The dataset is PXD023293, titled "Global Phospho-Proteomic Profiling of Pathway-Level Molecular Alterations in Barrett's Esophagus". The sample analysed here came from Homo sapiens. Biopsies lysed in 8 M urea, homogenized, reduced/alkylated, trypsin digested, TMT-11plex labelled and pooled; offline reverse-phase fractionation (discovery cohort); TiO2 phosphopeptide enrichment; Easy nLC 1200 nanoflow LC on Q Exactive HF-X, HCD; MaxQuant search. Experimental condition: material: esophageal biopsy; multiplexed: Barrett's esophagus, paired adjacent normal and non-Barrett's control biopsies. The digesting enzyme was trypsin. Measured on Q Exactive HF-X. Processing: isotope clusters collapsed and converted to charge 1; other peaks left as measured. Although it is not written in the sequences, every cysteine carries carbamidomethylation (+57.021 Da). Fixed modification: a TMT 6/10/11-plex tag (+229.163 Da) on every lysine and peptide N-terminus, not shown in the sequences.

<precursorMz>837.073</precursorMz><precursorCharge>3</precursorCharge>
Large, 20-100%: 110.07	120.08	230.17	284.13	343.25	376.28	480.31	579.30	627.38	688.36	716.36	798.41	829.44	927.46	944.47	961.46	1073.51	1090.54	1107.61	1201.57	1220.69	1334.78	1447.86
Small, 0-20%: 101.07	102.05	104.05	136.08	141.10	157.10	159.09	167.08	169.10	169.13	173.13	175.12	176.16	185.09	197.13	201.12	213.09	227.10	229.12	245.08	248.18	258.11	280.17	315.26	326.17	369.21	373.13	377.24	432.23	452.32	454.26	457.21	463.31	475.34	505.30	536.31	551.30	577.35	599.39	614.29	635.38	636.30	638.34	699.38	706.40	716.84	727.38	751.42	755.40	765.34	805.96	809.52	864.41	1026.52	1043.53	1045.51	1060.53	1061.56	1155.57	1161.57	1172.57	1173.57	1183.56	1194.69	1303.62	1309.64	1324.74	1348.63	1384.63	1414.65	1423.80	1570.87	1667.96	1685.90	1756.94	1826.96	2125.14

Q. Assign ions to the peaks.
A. [(175.12, "y1 +R"), (636.30, "y5"), (765.34, "y6 +E"), (864.41, "y7 +V"), (961.46, "y8 +P"), (1060.53, "y9 +V"), (1161.57, "y10 +T"), (432.23, "b2 +DS"), (579.30, "b3 +F"), (716.36, "b4 +H"), (829.44, "b5 +L"), (944.47, "b6 +D"), (1073.51, "b7 +E"), (1201.57, "b8 +Q"), (1348.63, "b9 +F"), (1183.56, "b8-H2O"), (551.30, "a3"), (688.36, "a4"), (1045.51, "a7"), (1173.57, "a8"), (326.17, "int(PVE)"), (373.13, "int(DEQ)"), (457.21, "int(PVEM)"), (101.07, "immonium Q"), (102.05, "immonium E"), (104.05, "immonium M"), (110.07, "immonium H"), (120.08, "immonium F"), (230.17, "whole tag")]

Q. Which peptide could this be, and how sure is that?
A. DSFHLDEQFTVPVEMMQAR (confidence 99%)